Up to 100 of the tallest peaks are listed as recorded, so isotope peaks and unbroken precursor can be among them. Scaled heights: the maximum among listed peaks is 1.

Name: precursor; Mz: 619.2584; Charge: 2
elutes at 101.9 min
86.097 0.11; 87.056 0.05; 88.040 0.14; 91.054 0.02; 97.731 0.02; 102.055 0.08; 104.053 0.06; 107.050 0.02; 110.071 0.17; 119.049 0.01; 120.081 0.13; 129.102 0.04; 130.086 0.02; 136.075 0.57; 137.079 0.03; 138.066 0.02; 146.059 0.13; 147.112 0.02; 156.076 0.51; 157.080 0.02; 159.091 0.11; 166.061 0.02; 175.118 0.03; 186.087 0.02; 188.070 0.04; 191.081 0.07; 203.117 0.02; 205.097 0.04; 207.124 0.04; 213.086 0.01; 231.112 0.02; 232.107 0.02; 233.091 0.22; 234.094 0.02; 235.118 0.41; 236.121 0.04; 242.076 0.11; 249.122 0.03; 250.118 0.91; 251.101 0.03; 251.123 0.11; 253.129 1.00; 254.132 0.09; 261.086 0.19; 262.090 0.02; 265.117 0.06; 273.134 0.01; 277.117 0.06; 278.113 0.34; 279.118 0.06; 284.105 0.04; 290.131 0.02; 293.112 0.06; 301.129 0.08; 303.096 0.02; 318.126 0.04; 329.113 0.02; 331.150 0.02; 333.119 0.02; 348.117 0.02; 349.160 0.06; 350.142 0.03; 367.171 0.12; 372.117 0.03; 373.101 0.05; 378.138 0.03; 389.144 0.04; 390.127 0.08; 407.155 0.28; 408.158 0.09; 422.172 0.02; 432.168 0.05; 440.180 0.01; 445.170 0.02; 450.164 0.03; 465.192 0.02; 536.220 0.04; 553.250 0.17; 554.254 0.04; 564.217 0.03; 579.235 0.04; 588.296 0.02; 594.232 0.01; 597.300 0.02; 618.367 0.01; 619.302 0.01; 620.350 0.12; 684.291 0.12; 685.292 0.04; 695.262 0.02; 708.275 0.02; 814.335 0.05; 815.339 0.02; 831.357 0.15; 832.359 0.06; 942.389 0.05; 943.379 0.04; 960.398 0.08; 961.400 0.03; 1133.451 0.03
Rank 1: NYEFMWNPH
Probability correct: 99%
Molecular formula: C58H72N14O15S
Theoretical neutral mass: 1236.5022 Da
Matched intensity: 79%
Protein match: Creatine kinase B-type (Ckb, Q04447)
Organism: Mus musculus
Cleavage: one end was not made by the enzyme
Fragment annotation:
y1: 156.076
y2: 253.129
y3: 367.171
y4: 553.250
y5: 684.291
y6: 831.357
y7: 960.398
b2: 278.113
b3: 407.155
y1-H2O: 138.066
y2-H2O: 235.118
y3-H2O: 349.160
y3-NH3: 350.142
y6-NH3: 814.335
y7-H2O: 942.389
y7-NH3: 943.379
b2-NH3: 261.086
b3-H2O: 389.144
b3-NH3: 390.127
a1: 87.056
a2: 250.118
int. EF-CO: 249.122
int. YE-CO: 265.117
int. WN-CO: 273.134
int. EF: 277.117
int. FM: 279.118
int. MW-CO: 290.131
int. YE: 293.112
int. WN: 301.129
int. MW: 318.126
int. EFM: 408.158
int. YEF-H2O: 422.172
int. MWN: 432.168
int. YEF: 440.180
int. FMW: 465.192
int. FMWN: 579.235
int. EFMW: 594.232
immonium E: 102.055
immonium M: 104.053
immonium H: 110.071
immonium F: 120.081
immonium Y: 136.075
immonium W: 159.091
immonium Y isotope: 137.079
y1 isotope: 157.080
y2-H2O isotope: 236.121
a2 isotope: 251.123
y2 isotope: 254.132
b2-NH3 isotope: 262.090
y4 isotope: 554.254
y5 isotope: 685.292
y6-NH3 isotope: 815.339
y6 isotope: 832.359
y7 isotope: 961.400

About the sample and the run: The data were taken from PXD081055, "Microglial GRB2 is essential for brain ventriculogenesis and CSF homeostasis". Organism: Mus musculus. The sample: material: whole brain; genotype: wild type (Grb2 fl/fl control). Peptides were generated by digestion with trypsin. Mass spectrometer: Q Exactive Plus. Fragmentation method: HCD.